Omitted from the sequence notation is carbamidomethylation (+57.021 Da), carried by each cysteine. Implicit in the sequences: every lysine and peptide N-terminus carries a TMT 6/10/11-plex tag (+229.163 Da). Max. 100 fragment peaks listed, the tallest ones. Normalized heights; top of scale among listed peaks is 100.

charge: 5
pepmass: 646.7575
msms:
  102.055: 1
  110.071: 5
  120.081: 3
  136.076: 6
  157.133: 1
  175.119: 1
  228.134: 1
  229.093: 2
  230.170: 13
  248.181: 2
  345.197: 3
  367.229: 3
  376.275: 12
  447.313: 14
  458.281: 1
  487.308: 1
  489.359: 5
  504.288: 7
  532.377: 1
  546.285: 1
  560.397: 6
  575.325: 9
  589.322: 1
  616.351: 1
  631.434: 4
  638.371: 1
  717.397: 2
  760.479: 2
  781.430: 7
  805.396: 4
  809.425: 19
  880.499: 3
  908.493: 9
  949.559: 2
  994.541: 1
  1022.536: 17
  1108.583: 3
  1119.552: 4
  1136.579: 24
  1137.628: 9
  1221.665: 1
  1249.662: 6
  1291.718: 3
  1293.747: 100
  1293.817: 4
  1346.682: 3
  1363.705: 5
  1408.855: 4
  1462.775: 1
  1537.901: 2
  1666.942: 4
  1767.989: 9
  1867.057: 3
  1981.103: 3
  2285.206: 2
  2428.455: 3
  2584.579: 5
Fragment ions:
y1: 376.28
y2: 447.31
y3: 560.40
y4: 631.43
y5: 760.48
y8: 1408.86
y9: 1537.90
y10: 1666.94
y11: 1767.99
y12: 1867.06
y13: 1981.10
b1: 367.23
b2: 504.29
b3: 575.33
b5: 809.43
b6: 908.49
b7: 1022.54
b8: 1136.58
b9: 1249.66
b10: 1363.71
b11: 1462.78
b8-17: 1119.55
b10-17: 1346.68
a5: 781.43
a6: 880.50
a7: 994.54
a8: 1108.58
a9: 1221.67
NL internal: 228.13
NN internal: 229.09
EK internal: 487.31
EEK internal: 616.35
TEEK internal: 717.40
imm. E: 102.06
imm. H: 110.07
imm. Y: 136.08
tag ion: 230.17
Best hit: HHAAYVNNLNVTEEKYQEALAK (99%)
PTMs: only the fixed ones | Calculated mass: 3228.7500 Da | Precursor error: +0.3 ppm | Share of listed intensity explained: 58% | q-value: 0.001 | Protein match: Superoxide dismutase [Mn], mitochondrial (SOD2, P04179) | Location: 54-75 | Measured neutral mass: 3228.751 Da

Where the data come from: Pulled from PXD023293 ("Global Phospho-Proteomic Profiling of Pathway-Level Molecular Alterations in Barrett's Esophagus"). The specimen is from Homo sapiens. Conditions of this sample: material: esophageal biopsy; multiplexed: Barrett's esophagus, paired adjacent normal and non-Barrett's control biopsies. Enzymatic digestion was performed using trypsin. The peptides were measured on Q Exactive HF-X. Fragment peaks have been charge-reduced to 1+ wherever their charge could be determined.